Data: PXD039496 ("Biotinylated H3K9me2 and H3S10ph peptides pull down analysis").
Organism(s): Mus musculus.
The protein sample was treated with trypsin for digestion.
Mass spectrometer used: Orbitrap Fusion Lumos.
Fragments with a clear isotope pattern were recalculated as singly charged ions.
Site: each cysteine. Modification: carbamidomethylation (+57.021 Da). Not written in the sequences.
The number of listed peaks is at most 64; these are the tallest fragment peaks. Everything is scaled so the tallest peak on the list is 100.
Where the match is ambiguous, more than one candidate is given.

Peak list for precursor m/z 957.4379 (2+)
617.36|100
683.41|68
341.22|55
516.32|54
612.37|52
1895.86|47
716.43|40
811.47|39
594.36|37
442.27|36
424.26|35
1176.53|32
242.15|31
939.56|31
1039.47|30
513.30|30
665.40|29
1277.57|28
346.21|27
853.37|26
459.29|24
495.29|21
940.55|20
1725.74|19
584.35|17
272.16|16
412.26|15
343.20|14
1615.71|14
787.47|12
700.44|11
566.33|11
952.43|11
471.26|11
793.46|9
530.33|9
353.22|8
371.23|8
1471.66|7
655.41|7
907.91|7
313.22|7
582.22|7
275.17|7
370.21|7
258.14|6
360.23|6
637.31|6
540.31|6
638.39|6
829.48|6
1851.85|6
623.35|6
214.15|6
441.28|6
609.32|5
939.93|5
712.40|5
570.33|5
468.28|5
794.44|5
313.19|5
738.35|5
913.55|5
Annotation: y4 582.22, y7 +GTI 853.37, y8 +V 952.43, y9 +S 1039.47, y10 +H 1176.53, y11 +T 1277.57, y13 +GH 1471.66, y15 +GS 1615.71, y17 2+ +AQ 907.91, b7 637.31, b8 +T 738.35, y16-H2O 1725.74, a7 609.32
Peptide: VAQGSGHTHSVGTICCSR
Conf.: 0.99
Mods: only the fixed ones
Calculated mass: 1912.8632 Da
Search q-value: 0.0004
Protein's organism: Mus musculus
Peptide ends: one end was not made by the enzyme